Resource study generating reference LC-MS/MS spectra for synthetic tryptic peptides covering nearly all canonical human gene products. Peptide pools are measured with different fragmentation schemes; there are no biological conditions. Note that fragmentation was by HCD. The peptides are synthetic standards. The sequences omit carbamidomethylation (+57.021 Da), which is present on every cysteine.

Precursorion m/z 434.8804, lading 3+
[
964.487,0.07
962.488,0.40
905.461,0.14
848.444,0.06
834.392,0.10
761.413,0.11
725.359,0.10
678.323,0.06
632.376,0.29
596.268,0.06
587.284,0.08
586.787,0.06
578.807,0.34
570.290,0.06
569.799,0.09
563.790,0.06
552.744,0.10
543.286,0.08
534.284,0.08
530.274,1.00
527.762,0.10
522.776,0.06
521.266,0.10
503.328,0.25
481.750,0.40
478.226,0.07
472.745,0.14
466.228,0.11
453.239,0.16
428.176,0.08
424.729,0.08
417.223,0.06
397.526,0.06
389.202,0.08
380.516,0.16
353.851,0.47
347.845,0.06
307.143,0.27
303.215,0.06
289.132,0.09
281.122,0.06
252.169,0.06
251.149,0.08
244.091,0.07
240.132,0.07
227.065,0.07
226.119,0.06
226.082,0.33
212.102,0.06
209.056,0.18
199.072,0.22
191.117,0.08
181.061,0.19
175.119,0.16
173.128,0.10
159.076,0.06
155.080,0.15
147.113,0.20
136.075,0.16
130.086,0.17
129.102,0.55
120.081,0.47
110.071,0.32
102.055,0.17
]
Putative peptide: ENPGGSEESLRK
Chance of being right: 0.99
Next best: none found
Modifications: none; Elemental formula: C52H87N17O22; Mass error: -1.4 ppm; Matched intensity: 54%; Cleavages seen: 9 of 11; Neutral mass: 1301.619 Da
Assigned peaks: y1 (147.113) | y2 (303.215) | y4 (503.328) | y4 2+ (252.169) | y5 (632.376) | y6 (761.413) | y7 (848.444) | y7 2+ (424.729) | y8 (905.461) | y8 2+ (453.239) | y9 (962.488) | y9 2+ (481.750) | y10 2+ (530.274) | y10 3+ (353.851) | b2 (244.091) | y1-H2O (129.102) | y1-NH3 (130.086) | y9-H2O 2+ (472.745) | y10-H2O 2+ (521.266) | b2-H2O (226.082) | b2-NH3 (227.065) | a1 (102.055) | internal-PG (155.080) | internal-NP (212.102) | internal-PGGSE (428.176)